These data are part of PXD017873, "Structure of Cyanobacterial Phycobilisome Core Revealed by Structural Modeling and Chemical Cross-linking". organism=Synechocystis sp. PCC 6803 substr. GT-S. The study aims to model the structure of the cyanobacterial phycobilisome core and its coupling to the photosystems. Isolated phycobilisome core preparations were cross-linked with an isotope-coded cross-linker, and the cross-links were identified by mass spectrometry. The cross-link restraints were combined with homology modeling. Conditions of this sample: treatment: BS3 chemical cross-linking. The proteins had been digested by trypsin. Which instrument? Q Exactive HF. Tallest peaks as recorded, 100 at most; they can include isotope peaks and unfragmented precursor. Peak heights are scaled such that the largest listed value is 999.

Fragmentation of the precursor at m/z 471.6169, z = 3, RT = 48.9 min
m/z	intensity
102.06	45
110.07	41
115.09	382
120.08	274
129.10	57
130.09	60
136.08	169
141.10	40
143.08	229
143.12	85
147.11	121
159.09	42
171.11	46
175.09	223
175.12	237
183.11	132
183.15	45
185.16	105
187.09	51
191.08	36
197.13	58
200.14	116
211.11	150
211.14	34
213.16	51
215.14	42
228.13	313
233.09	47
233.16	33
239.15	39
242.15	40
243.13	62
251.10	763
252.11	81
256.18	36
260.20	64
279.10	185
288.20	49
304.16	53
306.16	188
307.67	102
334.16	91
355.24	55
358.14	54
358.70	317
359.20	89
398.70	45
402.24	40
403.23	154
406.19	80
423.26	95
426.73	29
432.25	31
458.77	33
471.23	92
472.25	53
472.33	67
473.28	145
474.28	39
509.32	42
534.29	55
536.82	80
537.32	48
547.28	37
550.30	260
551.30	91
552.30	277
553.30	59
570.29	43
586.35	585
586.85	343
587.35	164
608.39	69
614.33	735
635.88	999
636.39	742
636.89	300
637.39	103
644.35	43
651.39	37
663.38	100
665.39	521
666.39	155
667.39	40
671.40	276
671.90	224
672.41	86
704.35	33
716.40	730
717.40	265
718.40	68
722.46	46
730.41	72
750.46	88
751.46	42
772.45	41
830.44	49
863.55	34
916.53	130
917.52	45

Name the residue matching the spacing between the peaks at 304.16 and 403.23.
The gap is 99.07, which matches valine (V), residue mass 99.07.

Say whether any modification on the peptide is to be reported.
The answer is no.

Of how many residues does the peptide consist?
It has 13 residues.

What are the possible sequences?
{"AAVVRPGVLFVER": "99%"}

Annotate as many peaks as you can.
- 635.88: y11²⁺
- 636.39: y11²⁺ 13C
- 586.35: y10²⁺
- 115.09: a2
- 586.85: y10²⁺ 13C
- 636.89: y11²⁺ 13C2
- 671.40: y12²⁺
- 120.08: F immonium
- 550.30: y4
- 175.12: y1
- 143.08: b2
- 671.90: y12²⁺ 13C
- 587.35: y10²⁺ 13C2
- 403.23: y3
- 916.53: y8
- 637.39: y11²⁺ 13C3
- 663.38: y5
- 551.30: y4 13C
- 750.46: b8
- 672.41: y12²⁺ 13C2
- 536.82: y9²⁺
- 355.24: internal VVR
- 304.16: y2
- 537.32: y9²⁺ 13C
- 722.46: a8
- 102.06: E immonium
- 751.46: b8 13C
- 242.15: b3
- 651.39: b7
- 863.55: b9
- 458.77: y8²⁺